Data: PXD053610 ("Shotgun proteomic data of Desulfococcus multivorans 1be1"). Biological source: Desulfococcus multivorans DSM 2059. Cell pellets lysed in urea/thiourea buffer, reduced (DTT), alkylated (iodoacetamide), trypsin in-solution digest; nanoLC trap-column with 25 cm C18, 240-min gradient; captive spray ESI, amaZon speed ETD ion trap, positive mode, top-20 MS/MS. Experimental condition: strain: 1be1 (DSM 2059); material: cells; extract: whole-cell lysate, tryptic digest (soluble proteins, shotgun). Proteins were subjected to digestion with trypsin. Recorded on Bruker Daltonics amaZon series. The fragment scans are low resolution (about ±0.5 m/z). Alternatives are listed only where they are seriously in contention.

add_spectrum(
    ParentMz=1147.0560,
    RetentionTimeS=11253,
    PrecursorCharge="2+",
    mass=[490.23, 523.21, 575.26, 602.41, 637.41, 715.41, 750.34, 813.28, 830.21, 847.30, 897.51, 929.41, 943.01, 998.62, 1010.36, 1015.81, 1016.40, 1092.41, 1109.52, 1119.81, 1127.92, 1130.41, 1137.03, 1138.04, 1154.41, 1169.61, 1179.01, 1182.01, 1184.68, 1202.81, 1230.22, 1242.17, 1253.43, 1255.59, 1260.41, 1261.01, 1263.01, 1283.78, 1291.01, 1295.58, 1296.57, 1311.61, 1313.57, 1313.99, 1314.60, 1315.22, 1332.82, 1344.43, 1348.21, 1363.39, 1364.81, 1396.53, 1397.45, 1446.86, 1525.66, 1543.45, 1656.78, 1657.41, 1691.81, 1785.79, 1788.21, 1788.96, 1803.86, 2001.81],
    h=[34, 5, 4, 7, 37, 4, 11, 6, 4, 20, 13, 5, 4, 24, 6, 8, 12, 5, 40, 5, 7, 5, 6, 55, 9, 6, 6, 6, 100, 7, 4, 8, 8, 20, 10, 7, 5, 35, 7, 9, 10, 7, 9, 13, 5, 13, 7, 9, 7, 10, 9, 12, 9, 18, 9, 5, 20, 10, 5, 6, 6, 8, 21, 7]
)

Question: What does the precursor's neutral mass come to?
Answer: Mass (neutral) 2292.097 Da, computed as (m/z − 1.00728) × 2.

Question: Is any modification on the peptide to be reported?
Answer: The answer is no.

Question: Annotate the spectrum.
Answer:
- 1184.68: y10
- 1138.04: precursor-H2O^2
- 1109.52: b9
- 637.41: y5
- 1283.78: y11
- 490.23: y4
- 998.62: y8
- 1803.86: b15
- 1656.78: b14
- 847.30: b7
- 1446.86: y12
- 897.51: y7
- 1016.40: y17^2
- 1396.53: b12
- 750.34: y6
- 1525.66: b13-H2O
- 1295.58: b11
- 1397.45: b12 M+1
- 1785.79: b15-H2O
- 1010.36: b8
- 1092.41: b9-NH3
- 715.41: b6-NH3
- 575.26: a5
- 830.21: b7-NH3

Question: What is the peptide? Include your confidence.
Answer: YVENPEDYVGETFLFTITR
How sure: confident, 99%

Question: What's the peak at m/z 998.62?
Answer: The peak at m/z 998.62 is the ion y8, which here means the last 8 residues (TFLFTITR), charge 1+.

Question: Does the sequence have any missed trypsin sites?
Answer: Zero missed sites.

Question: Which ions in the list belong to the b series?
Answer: b7, b8, b9, b11, b12, b14 and b15.

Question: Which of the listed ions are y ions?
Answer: y4, y5, y6, y7, y8, y10, y11, y12 and y17.